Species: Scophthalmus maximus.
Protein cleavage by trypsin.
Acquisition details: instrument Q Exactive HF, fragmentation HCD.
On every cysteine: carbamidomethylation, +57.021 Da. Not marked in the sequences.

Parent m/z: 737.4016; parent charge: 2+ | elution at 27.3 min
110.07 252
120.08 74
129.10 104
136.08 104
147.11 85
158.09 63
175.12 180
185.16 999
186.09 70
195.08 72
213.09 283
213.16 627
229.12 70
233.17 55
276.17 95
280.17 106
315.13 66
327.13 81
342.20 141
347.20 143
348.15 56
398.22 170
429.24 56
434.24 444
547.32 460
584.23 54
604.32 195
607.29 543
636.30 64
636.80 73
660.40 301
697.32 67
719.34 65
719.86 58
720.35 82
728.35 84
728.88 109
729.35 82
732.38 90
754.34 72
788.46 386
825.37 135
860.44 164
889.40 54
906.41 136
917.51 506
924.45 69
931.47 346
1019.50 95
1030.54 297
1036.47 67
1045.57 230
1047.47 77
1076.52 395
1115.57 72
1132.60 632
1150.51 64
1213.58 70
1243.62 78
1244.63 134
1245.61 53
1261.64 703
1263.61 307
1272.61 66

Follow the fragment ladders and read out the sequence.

The precursor ion at m/z 737.4016 carries charge 2+, so its neutral mass is 1472.789 Da.

Reading the y ions from the C-terminus, with water plus a proton (19.018) as the start:
y1 175.12: +156.10 = R
y2 276.17: +101.05 = T
y3 347.20: +71.03 = A
y4 434.24: +87.04 = S
y5 547.32: +113.08 = L/I
y6 660.40: +113.08 = L/I
y7 788.46: +128.06 = Q
y8 917.51: +129.05 = E
y9 1045.57: +128.06 = Q
y10 1132.60: +87.03 = S
y11 1261.64: +129.04 = E
Between the last y ion and the whole peptide (MH+): 212.16 = a gap (could be L/I + V, in either order)

From a start of one proton (1.007), the b ions read from the N-terminal end:
b2 213.16: +212.15 = a gap (could be L/I + V, in either order)
b3 342.20: +129.04 = E
b4 429.24: +87.04 = S

So far the sequence reads [212.15]ESQEQLLSATR, with masses in place of the unread parts. I and L are not distinguished.

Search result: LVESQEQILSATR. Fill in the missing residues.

The gap of 212.15 is LV, calculated 212.152.
Total: 1472.783 Da calculated, 1472.789 Da from the precursor.

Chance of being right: 99%
Labelled peaks:
mz,ion
175.12,y1
276.17,y2
347.20,y3
434.24,y4
547.32,y5
660.40,y6
788.46,y7
917.51,y8
1045.57,y9
1132.60,y10
1261.64,y11
213.16,b2
342.20,b3
429.24,b4
158.09,y1-NH3
1115.57,y10-NH3
1243.62,y11-H2O
185.16,a2
229.12,internal VE
Probable co-eluting peptide: STGSIVAQQPFGGAR (2+, m/z 738.38): y6 604.32, y7 732.38, y8 860.44, y9 931.47, y10 1030.54